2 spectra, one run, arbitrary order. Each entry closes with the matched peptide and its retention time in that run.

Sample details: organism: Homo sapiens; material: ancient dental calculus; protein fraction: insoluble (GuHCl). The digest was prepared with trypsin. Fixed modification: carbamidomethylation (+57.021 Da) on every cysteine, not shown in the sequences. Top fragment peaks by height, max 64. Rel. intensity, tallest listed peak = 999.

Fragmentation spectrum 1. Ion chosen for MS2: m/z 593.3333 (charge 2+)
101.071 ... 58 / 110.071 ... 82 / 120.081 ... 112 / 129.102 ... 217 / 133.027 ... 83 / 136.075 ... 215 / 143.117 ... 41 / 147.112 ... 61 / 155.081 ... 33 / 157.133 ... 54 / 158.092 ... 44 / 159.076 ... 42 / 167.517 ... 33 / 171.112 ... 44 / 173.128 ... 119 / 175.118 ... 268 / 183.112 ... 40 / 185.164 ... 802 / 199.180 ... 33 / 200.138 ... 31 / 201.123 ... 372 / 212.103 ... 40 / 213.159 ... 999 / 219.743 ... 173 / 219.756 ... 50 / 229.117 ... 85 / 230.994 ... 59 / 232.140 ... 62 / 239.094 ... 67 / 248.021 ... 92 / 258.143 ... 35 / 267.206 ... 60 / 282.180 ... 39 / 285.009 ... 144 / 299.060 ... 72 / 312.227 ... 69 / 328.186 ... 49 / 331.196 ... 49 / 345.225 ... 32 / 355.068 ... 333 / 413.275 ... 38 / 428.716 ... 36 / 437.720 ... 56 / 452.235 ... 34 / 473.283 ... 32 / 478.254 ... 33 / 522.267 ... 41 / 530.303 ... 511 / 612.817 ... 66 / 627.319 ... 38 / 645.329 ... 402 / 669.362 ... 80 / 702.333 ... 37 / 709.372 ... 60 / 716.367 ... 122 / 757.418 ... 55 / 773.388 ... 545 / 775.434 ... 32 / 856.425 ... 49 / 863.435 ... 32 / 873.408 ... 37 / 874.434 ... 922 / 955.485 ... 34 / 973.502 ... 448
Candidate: VLVTGAN(+0.98)GQLGR
Conf.: confident
Close rivals: none found
Annotated peaks: immonium Q 101.071, LG-CO internal 143.117, y1-NH3 158.092, TG internal 159.076, LG internal 171.112, VT-CO internal 173.128, y1 175.118, VT-H2O internal 183.112, a2 185.164, VT internal 201.123, b2 213.159, y2 232.140, VTG internal 258.143, b3 312.227, y3 345.225, b4 413.275, y9-H2O++ 428.716, y9++ 437.720, y4 473.283, y10-H2O++ 478.254, y5 530.303, y6 645.329, y7 716.367, y8 773.388, y9-H2O 856.425, y9 874.434, y10-H2O 955.485, y10 973.502
Eluted at 21.9 min

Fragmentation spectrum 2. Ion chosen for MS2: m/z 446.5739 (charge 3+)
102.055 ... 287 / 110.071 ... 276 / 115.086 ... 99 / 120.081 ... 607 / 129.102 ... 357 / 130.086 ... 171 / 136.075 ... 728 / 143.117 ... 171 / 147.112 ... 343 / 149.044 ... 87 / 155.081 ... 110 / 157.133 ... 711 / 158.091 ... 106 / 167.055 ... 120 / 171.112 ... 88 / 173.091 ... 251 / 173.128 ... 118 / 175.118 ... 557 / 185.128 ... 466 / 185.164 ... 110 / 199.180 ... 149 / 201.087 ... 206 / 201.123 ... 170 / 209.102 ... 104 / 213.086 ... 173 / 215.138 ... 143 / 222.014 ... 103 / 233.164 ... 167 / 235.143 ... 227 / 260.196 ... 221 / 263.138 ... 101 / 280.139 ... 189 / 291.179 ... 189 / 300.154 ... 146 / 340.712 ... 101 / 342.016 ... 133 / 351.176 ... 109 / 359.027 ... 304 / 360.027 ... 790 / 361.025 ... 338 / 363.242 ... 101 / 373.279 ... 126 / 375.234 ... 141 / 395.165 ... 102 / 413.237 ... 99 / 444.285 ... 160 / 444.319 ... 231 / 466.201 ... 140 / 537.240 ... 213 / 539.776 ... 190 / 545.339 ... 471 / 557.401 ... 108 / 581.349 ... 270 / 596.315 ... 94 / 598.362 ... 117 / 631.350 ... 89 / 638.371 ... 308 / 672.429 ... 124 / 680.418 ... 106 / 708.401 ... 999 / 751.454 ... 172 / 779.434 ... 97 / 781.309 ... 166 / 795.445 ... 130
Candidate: AAHAN(+0.98)AEDLALIK
Conf.: confident
Close rivals: none found
Annotated peaks: immonium E 102.055, immonium H 110.071, a2 115.086, y1-H2O 129.102, y1-NH3 130.086, y1 147.112, y2 260.196, b3 280.139, b4 351.176, y3 373.279, y4 444.319, b5 466.201, b6 537.240, y5 557.401, y6 672.429, b8 781.309
Eluted at 26.4 min